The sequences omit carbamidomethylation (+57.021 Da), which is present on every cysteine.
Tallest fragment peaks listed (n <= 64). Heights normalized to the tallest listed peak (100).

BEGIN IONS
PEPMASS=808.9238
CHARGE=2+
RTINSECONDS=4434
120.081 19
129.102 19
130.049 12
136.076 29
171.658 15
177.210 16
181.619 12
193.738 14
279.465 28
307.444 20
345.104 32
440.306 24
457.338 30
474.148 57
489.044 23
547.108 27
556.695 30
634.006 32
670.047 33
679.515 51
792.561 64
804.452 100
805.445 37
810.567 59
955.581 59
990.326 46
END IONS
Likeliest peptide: (+42.01)-SNDDIILPSVSSLSK (confidence 0.60)
Measured neutral mass: 1615.833 Da
Peak identities: y8+ = 804.452 | b4+ = 474.148 | y1-H2O+ = 129.102 | b1+ = 130.049

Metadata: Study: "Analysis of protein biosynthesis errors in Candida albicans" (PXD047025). The analysed material came from Candida albicans. Experimental condition: strain: T0; genotype: wild type; material: cells; medium: YPD; time: exponential phase (OD 1.0-1.5). The peptides result from digestion with trypsin. Instrument = Q Exactive.